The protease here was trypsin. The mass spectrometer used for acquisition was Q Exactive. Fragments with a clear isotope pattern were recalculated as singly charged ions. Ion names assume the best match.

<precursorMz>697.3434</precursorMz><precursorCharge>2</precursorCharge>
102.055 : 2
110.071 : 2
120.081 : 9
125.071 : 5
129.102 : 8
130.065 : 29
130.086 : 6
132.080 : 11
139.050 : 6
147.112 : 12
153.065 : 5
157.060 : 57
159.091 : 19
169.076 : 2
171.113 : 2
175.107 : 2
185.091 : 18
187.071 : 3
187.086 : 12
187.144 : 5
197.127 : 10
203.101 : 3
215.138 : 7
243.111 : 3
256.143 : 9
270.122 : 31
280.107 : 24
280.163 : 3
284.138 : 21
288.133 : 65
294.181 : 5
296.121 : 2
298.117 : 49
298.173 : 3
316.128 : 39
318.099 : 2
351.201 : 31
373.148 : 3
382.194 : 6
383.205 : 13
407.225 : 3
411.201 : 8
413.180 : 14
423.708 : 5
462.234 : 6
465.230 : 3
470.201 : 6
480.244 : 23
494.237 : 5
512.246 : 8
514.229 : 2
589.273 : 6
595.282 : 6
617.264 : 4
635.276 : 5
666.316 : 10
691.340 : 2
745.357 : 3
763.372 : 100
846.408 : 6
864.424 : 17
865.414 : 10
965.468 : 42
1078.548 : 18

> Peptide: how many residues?
11 residues in total.

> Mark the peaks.
147.112 y1 +K | 294.181 y2 +F | 351.201 y3 +G | 480.244 y4 +E | 666.316 y5 +W | 763.372 y6 +P | 382.194 y6++ | 864.424 y7 +T | 965.468 y8 +T | 1078.548 y9 +L | 316.128 b2 +EW | 129.102 y1-H2O | 130.086 y1-NH3 | 462.234 y4-H2O | 745.357 y6-H2O | 846.408 y7-H2O | 423.708 y7-H2O++ | 298.117 b2-H2O | 411.201 b3-H2O | 512.246 b4-H2O | 102.055 a1 | 288.133 a2 | 175.107 int(TT-CO) | 185.091 int(TT-H2O) | 187.071 int(EG) | 187.144 int(LT-CO) | 197.127 int(LT-H2O) | 203.101 int(TT) | 215.138 int(LT) | 256.143 int(PW-CO) | 284.138 int(PW) | 373.148 int(WEG) | 413.180 int(PWE) | 470.201 int(PWEG) | 514.229 int(TPWE) | 120.081 immonium F | 159.091 immonium W

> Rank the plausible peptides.
EWLTTPWEGFK
Match probability: 0.99

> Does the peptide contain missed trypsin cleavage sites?
No.